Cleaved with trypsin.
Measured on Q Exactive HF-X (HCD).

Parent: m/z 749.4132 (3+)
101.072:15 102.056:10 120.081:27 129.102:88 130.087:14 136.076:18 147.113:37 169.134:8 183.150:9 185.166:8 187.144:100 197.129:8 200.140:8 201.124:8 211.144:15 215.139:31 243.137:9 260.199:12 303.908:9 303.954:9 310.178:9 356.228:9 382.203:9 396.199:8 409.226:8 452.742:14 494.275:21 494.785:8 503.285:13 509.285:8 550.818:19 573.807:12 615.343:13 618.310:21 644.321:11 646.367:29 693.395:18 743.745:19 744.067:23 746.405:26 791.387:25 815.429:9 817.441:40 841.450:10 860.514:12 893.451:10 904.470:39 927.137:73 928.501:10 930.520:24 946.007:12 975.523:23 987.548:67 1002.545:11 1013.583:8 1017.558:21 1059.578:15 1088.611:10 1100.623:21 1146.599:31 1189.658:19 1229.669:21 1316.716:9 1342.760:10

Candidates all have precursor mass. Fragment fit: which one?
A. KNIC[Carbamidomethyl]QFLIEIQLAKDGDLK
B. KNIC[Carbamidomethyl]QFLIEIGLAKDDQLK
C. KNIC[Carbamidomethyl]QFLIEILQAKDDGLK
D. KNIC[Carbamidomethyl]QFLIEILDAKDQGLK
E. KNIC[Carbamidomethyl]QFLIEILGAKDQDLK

Candidate B. Tally of matched b and y ions: 23 for A, 29 for B, 23 for C, 22 for D and 27 for E.

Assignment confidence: 99%
Peak annotations:
129.102: y1-H2O
987.548: y9
817.441: y7
904.470: b7
147.113: y1
1146.599: b9
120.081: F immonium
746.405: y6
791.387: b6
930.520: y8
494.275: y9 2+
1100.623: y10
1017.558: b8
618.310: y5
1229.669: y11
550.818: y10 2+
743.745: p-NH3 3+
101.072: Q immonium
1059.578: y18 2+
130.087: y1-NH3
452.742: b7 2+
503.285: y4
615.343: y11 2+
946.007: y16 2+
573.807: b9 2+
260.199: y2
644.321: b5
1002.545: y17 2+
102.056: E immonium
1342.760: y12
243.137: y4-H2O 2+
356.228: b3
1316.716: b11
200.140: AK internal
409.226: y7 2+
509.285: b8 2+
396.199: b6 2+